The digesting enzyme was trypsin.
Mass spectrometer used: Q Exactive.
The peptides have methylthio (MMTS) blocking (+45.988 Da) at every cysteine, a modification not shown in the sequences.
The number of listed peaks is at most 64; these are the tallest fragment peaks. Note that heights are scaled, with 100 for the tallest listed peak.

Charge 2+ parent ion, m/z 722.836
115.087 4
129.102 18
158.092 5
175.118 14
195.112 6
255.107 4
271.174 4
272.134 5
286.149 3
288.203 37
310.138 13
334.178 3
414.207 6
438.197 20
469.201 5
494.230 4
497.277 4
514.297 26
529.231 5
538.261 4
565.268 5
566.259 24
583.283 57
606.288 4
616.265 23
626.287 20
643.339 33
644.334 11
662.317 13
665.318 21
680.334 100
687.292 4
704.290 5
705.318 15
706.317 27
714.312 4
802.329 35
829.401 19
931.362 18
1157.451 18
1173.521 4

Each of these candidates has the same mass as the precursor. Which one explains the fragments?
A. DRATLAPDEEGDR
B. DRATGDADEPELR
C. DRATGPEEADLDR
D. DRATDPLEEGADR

Choose B, DRATGDADEPELR. Looking at matched b and y ions, we get 4 for A, 12 for B, 4 for C and 4 for D.

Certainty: 0.99
Interpreted peaks:
175.12,y1
288.20,y2
514.30,y4
643.34,y5
829.40,y7
1173.52,y11
665.32,y12++
272.13,b2
616.27,b6
687.29,b7
802.33,b8
931.36,b9
1157.45,b11
158.09,y1-NH3
271.17,y2-NH3
497.28,y4-NH3
255.11,b2-NH3
714.31,prec-NH3++